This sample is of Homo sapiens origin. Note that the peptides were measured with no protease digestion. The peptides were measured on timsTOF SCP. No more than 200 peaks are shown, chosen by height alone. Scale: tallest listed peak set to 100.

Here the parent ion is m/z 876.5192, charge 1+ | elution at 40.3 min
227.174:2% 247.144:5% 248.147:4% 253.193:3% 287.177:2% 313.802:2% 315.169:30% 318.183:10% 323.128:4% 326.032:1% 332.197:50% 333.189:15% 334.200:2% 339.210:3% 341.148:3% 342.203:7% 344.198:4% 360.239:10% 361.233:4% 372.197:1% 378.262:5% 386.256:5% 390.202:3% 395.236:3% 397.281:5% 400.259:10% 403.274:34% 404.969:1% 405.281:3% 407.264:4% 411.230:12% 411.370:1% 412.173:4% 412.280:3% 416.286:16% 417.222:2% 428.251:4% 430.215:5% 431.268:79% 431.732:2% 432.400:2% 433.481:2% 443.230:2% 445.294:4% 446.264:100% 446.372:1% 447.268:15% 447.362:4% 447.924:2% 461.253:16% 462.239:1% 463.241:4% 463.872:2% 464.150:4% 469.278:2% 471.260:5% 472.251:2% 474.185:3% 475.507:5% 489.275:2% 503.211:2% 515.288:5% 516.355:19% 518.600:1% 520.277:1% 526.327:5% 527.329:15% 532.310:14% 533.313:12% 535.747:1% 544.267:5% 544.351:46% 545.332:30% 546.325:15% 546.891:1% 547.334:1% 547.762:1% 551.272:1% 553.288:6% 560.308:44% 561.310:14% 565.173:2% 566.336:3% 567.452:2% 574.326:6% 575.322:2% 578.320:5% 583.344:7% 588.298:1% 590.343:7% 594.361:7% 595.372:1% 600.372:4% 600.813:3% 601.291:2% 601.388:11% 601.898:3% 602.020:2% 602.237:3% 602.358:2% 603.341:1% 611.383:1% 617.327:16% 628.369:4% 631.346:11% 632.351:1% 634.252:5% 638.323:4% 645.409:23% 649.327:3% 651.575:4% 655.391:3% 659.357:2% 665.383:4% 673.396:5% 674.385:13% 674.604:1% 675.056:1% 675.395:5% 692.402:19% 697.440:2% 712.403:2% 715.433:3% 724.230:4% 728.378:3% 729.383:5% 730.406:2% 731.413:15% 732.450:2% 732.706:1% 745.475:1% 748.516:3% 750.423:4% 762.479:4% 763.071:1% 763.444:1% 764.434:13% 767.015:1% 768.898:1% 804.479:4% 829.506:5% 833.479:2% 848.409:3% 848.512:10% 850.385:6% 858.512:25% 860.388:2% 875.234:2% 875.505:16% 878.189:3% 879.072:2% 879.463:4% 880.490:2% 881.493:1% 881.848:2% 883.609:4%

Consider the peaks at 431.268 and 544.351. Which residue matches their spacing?
Subtraction gives 113.083, which matches the residue mass of leucine or isoleucine (L/I) (113.084).

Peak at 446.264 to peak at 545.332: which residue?
Spacing 99.068 -> valine (V), residue mass 99.068.

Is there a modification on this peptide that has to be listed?
Nope.

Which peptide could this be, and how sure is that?
IAFVLEGK
Probability: 99%
Alternatives: nothing close

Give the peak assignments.
y4 446.26, y5 545.33, y6 692.40, y7 763.44, b3 332.20, b4 431.27, b5 544.35, b6 673.40, y3-H2O 315.17, y4-H2O 428.25, y6-H2O 674.39, b6-H2O 655.39, b7-H2O 712.40, a4 403.27, a5 516.36, a6 645.41, precursor-H2O 858.51, int. FV 247.14, int. AFV 318.18, int. VLE 342.20, int. FVLE 489.28, y4 M+1 447.27, y6-H2O M+1 675.40

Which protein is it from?
Trans-Golgi network integral membrane protein 2 (TGOLN2, O43493), residues 410 to 417.